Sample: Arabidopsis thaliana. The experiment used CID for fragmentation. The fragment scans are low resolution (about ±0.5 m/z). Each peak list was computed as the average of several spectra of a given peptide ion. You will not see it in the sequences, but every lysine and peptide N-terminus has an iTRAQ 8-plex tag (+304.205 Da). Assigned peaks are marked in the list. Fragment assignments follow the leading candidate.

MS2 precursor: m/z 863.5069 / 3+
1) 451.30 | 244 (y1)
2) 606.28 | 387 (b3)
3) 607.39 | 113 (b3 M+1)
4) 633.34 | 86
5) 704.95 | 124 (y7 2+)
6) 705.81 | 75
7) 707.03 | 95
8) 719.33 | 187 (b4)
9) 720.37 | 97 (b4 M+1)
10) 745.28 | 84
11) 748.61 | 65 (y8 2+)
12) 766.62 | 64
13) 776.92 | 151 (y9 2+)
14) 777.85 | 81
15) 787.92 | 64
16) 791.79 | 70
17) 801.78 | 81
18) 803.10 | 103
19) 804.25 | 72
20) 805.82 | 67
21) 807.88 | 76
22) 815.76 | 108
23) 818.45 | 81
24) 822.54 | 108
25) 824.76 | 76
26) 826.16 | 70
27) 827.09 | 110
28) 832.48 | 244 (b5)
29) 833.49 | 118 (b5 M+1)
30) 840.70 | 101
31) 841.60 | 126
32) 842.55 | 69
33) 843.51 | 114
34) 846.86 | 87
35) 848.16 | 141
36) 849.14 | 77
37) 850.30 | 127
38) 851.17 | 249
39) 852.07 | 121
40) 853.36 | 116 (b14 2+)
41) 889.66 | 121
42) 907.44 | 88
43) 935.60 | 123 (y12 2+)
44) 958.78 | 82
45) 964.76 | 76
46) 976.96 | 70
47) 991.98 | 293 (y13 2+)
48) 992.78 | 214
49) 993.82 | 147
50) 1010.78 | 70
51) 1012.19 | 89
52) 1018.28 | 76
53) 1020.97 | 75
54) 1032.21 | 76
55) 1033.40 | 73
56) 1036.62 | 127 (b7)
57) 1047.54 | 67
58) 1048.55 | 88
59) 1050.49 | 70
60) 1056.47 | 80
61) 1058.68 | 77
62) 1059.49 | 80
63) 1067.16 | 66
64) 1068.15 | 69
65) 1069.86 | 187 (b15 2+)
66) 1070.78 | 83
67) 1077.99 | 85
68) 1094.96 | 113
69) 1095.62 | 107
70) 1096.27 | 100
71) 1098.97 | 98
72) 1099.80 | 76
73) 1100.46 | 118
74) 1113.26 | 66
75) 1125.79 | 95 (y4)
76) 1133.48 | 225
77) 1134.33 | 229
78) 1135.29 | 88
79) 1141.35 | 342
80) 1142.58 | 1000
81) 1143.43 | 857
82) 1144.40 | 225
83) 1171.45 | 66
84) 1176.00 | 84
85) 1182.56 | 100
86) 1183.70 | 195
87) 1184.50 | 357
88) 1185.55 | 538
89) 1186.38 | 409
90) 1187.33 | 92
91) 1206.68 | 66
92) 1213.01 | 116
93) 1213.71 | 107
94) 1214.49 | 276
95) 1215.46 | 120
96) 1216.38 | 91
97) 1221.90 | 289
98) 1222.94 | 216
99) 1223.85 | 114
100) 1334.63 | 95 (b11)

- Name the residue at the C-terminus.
  Lysine, written K.

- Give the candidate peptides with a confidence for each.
  SVDIIGFGSGPELEKK - 99%

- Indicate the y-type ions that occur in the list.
  y1, y4, y7, y8, y9, y12 and y13.

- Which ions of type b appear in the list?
  b3, b4, b5, b7, b11, b14 and b15.